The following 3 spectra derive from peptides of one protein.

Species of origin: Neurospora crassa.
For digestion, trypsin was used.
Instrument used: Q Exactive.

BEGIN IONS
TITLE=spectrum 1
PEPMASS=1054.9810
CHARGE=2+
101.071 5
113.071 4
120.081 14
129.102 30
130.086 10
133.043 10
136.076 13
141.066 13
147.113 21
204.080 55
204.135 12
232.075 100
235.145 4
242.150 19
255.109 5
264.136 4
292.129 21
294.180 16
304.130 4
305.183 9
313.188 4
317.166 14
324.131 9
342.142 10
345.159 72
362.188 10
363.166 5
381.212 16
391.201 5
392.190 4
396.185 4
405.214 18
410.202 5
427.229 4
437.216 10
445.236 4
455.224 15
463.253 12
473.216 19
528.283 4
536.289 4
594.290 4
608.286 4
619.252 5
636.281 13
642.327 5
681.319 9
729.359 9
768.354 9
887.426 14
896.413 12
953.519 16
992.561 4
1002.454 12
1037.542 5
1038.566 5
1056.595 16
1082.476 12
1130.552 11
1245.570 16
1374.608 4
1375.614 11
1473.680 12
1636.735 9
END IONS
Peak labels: 147.113 = y_1 +K; 294.180 = y_2 +F; 381.212 = y_3 +S; 528.283 = y_4 +F; 642.327 = y_5 +N; 729.359 = y_6 +S; 887.426 = y_8 +SA; 1002.454 = y_9 +D; 1130.552 = y_10 +K; 1245.570 = y_11 +D; 1374.608 = y_12 +E; 1473.680 = y_13 +V; 1636.735 = y_14 +Y; 232.075 = b_2 +C(cam)A; 345.159 = b_3 +I; 473.216 = b_4 +Q; 636.281 = b_5 +Y; 129.102 = y_1-H2O; 130.086 = y_1-NH3; 619.252 = b_5-NH3; 133.043 = a_1; 204.080 = a_2; 317.166 = a_3; 608.286 = a_5; 242.150 = internal IQ; 264.136 = internal QY-CO; 292.129 = internal QY; 313.188 = internal AIQ; 405.214 = internal IQY; 101.071 = imm(Q); 120.081 = imm(F); 136.076 = imm(Y)
Call: C(cam)AIQYVEDKDSASNFSFK - near certain, 99%

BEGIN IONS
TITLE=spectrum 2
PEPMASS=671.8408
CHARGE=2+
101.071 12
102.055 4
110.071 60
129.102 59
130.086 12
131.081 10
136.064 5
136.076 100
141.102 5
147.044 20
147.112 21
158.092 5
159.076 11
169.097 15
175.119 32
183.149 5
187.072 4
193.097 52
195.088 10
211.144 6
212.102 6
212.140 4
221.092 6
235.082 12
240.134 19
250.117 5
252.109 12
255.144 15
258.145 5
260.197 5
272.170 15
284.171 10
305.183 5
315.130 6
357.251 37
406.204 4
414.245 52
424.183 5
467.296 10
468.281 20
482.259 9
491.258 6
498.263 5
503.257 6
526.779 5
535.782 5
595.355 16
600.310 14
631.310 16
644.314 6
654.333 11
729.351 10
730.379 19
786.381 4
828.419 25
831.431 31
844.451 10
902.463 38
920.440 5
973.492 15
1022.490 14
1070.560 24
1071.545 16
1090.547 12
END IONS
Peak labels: 175.119 = y_1 +R; 503.257 = y_4 +AQE; 631.310 = y_5 +Q; 730.379 = y_6 +V; 831.431 = y_7 +T; 902.463 = y_8 +A; 973.492 = y_9 +A; 1070.560 = y_10 +P; 535.782 = y_10^2; 159.076 = b_2 +SA; 158.092 = y_1-NH3; 526.779 = y_10-H2O^2; 424.183 = b_5-NH3; 1022.490 = b_11-NH3; 131.081 = a_2; 240.134 = internal PAA; 101.071 = imm(Q); 102.055 = imm(E)
Call: SANPAATVQAQER - near certain, 99%

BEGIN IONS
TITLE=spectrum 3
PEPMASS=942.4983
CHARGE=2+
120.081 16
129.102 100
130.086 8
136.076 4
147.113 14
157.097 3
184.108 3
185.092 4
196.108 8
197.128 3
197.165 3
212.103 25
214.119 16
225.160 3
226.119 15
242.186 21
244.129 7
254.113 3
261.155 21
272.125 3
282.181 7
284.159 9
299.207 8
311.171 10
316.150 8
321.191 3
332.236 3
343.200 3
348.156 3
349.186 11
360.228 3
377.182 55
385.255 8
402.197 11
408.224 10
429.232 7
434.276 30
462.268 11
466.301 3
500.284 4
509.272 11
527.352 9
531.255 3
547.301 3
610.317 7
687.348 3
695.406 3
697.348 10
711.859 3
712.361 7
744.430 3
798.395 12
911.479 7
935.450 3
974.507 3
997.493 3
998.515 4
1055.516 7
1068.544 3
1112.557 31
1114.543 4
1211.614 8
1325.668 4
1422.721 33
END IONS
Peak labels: 147.113 = y_1 +K; 261.155 = y_2 +N; 408.224 = y_3 +F; 509.272 = y_4 +T; 610.317 = y_5 +T; 697.348 = y_6 +S; 798.395 = y_7 +T; 911.479 = y_8 +I; 998.515 = y_9 +S; 1112.557 = y_11 +GG; 1211.614 = y_12 +V; 1325.668 = y_13 +N; 1422.721 = y_14 +P; 711.859 = y_14^2; 242.186 = b_2 +LK; 299.207 = b_3 +G; 462.268 = b_4 +Y; 129.102 = y_1-H2O; 130.086 = y_1-NH3; 244.129 = y_2-NH3; 225.160 = b_2-NH3; 282.181 = b_3-NH3; 434.276 = a_4; 214.119 = internal VGG; 311.171 = internal PNV; 349.186 = internal KGY; 120.081 = imm(F); 136.076 = imm(Y)
Call: LKGYPNVGGSITSTTFNK - near certain, 99%

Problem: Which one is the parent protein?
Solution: Poly(A)+ RNA export protein (NCU04288, Q7S7P1).

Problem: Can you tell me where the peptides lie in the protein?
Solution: SANPAATVQAQER (152-164), CAIQYVEDKDSASNFSFK (228-245), LKGYPNVGGSITSTTFNK (293-310).

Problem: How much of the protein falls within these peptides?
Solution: 49/357 residues (14%).